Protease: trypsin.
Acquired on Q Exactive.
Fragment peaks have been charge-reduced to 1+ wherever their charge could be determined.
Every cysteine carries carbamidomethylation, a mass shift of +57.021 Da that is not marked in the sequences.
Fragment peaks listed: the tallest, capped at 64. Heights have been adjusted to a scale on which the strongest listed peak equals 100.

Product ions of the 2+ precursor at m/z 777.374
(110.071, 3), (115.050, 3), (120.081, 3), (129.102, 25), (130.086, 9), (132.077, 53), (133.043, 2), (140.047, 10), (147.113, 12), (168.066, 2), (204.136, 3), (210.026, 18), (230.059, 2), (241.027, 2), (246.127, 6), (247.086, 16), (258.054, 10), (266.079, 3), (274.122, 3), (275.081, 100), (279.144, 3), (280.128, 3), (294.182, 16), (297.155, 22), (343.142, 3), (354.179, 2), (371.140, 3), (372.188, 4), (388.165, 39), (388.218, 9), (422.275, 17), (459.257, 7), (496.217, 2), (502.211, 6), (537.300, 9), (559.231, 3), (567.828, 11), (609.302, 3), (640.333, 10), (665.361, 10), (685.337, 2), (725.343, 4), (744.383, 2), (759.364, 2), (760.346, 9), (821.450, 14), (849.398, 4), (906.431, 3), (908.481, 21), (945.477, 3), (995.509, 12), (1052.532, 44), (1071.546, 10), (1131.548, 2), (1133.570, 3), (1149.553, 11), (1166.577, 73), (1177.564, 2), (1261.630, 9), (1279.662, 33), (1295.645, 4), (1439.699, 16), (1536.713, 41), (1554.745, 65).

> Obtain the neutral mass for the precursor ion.
1552.733 Da, calculated as (m/z − 1.00728) × 2.

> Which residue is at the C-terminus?
Lysine [K].

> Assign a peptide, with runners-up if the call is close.
NCLNGSSGVQDKFK
Confidence: 99%

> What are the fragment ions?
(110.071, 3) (?), (115.050, 3) (?), (120.081, 3) (immonium F), (129.102, 25) (y(1)-H2O), (130.086, 9) (y(1)-NH3), (132.077, 53) (?), (133.043, 2) (immonium C(cam)), (140.047, 10) (?), (147.113, 12) (y(1)), (168.066, 2) (?), (204.136, 3) (?), (210.026, 18) (?), (230.059, 2) (?), (241.027, 2) (?), (246.127, 6) (int(CL-CO)), (247.086, 16) (a(2)), (258.054, 10) (b(2)-NH3), (266.079, 3) (?), (274.122, 3) (int(CL)), (275.081, 100) (b(2)), (279.144, 3) (?), (280.128, 3) (?), (294.182, 16) (y(2)), (297.155, 22) (?), (343.142, 3) (?), (354.179, 2) (?), (371.140, 3) (b(3)-NH3), (372.188, 4) (int(QDK)), (388.165, 39) (b(3)), (388.218, 9) (?), (422.275, 17) (y(3)), (459.257, 7) (?), (496.217, 2) (?), (502.211, 6) (b(4)), (537.300, 9) (y(4)), (559.231, 3) (b(5)), (567.828, 11) (?), (609.302, 3) (?), (640.333, 10) (y(12)(2+)), (665.361, 10) (y(5)), (685.337, 2) (?), (725.343, 4) (?), (744.383, 2) (?), (759.364, 2) (?), (760.346, 9) (?), (821.450, 14) (y(7)), (849.398, 4) (?), (906.431, 3) (?), (908.481, 21) (y(8)), (945.477, 3) (?), (995.509, 12) (y(9)), (1052.532, 44) (y(10)), (1071.546, 10) (?), (1131.548, 2) (?), (1133.570, 3) (?), (1149.553, 11) (y(11)-NH3), (1166.577, 73) (y(11)), (1177.564, 2) (?), (1261.630, 9) (?), (1279.662, 33) (y(12)), (1295.645, 4) (?), (1439.699, 16) (y(13)), (1536.713, 41) (?), (1554.745, 65) (?).

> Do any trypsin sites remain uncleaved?
1 altogether: after K12.